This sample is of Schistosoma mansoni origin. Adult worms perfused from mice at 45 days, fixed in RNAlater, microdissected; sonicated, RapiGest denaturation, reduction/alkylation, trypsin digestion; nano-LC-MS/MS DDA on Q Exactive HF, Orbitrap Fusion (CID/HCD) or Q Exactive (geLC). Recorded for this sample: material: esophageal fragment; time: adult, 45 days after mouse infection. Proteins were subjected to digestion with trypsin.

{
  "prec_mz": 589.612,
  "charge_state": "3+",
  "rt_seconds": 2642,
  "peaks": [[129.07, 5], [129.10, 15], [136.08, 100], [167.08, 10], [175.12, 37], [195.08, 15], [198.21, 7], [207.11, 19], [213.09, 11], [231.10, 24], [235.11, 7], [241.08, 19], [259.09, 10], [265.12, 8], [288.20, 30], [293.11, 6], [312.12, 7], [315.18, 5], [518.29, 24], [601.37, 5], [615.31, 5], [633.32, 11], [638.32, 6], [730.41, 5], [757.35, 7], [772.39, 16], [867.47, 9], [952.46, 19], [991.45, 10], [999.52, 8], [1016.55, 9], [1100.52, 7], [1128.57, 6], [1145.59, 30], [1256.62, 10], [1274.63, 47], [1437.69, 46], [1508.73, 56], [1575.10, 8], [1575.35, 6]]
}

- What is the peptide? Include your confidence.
  EEAYEENIRDLTER - 99%

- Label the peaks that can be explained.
    136.08 imm Y
  175.12 y1+
  207.11 internal AY-CO
  231.10 a2+
  235.11 internal AY
  241.08 b2-H2O+
  259.09 b2+
  265.12 internal YE-CO
  293.11 internal YE
  312.12 b3-H2O+
  518.29 y4+
  615.31 y5-H2O+
  633.32 y5+
  772.39 y6-NH3+
  999.52 y8-NH3+
  1016.55 y8+
  1128.57 y9-NH3+
  1145.59 y9+
  1256.62 y10-H2O+
  1274.63 y10+
  1437.69 y11+
  1508.73 y12+

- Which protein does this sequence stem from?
  Tropomyosin-2 (P42638), residues 218 to 231 (other genes whose proteins hold it: 3).

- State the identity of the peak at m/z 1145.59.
  The ion y9+ gives the peak at m/z 1145.59; it corresponds to the last 9 residues (ENIRDLTER), charge 1+.